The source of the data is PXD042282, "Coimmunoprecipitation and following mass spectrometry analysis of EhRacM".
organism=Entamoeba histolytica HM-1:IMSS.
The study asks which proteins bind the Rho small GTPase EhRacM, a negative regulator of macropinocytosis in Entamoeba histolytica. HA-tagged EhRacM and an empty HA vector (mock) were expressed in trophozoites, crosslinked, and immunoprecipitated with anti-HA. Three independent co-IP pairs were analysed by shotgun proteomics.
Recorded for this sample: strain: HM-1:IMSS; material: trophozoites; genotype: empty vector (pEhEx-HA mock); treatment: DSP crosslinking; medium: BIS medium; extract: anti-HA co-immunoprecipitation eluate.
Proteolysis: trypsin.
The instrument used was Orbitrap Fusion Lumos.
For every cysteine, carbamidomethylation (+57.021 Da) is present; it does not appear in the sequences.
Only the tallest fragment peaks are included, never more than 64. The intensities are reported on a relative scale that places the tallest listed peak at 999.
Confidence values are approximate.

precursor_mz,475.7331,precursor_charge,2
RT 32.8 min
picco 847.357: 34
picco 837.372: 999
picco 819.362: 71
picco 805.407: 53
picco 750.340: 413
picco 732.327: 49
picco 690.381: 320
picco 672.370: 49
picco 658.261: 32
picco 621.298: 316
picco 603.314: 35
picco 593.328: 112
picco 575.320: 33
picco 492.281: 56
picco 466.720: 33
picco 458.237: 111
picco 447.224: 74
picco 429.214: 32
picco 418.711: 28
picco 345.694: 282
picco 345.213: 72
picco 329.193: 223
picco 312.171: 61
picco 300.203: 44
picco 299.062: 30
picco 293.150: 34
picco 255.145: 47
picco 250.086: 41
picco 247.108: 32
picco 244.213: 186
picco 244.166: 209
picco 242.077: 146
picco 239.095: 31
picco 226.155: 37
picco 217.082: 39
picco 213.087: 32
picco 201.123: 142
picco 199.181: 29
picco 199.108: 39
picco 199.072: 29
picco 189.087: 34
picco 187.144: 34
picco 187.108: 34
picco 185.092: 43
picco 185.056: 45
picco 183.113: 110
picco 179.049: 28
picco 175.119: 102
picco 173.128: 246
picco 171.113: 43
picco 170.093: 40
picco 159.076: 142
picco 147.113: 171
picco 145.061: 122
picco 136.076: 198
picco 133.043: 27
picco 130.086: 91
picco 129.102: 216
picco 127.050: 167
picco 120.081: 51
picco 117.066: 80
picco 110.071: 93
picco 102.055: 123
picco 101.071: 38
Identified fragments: imm E (102.055), imm Y (136.076), a2 (173.128), y1 (175.119), b2-H2O (183.113), int(SE-CO) (189.087), int(SE-H2O) (199.072), b2 (201.123), int(SE) (217.082), y2-NH3 (255.145), y3 (329.193), y4 (458.237), y5 (621.298), y6-H2O (732.327), y6 (750.340), y7-H2O (819.362), y7 (837.372)
First choice: ISEYEGPR
Certainty: 99%
Also possible: none
Mods: none
Elemental formula: C41H63N11O15
Calculated mass: 949.4505 Da
Error: +1.2 ppm
Matched intensity: 47%
Bond coverage: 6 of 7
Organism: Entamoeba histolytica
Neutral mass: 949.452 Da
Order taken from the database: G6-P7